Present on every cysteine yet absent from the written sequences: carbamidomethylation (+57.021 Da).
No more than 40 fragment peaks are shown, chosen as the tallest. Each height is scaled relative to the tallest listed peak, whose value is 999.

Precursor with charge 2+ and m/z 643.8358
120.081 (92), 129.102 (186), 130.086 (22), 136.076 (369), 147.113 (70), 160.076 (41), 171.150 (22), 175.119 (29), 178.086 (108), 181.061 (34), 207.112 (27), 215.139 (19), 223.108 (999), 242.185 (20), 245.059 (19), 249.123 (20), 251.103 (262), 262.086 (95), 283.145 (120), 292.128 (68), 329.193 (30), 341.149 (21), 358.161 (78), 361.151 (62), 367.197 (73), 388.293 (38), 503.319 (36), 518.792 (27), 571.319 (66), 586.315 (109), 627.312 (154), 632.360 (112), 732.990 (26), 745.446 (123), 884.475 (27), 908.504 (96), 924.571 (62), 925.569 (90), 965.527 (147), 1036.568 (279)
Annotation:
mz,ion
129.10,y1-H2O
130.09,y1-NH3
136.08,immonium Y
147.11,y1
223.11,a2
242.19,internal LK
251.10,b2
292.13,internal YAG
358.16,internal IED
361.15,b4-H2O
388.29,y3
503.32,y4
518.79,y9^2
632.36,y5
745.45,y6
908.50,y7
965.53,y8
1036.57,y9
Top hit: SYAGYIEDLKK
ID confidence: 0.99
Theoretical neutral mass: 1285.6554 Da; Error: +1.3 ppm; Residues whose order the peaks leave open: S1-Y2, L9-K10

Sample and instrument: The specimen is from Homo sapiens. Fragmentation by HCD.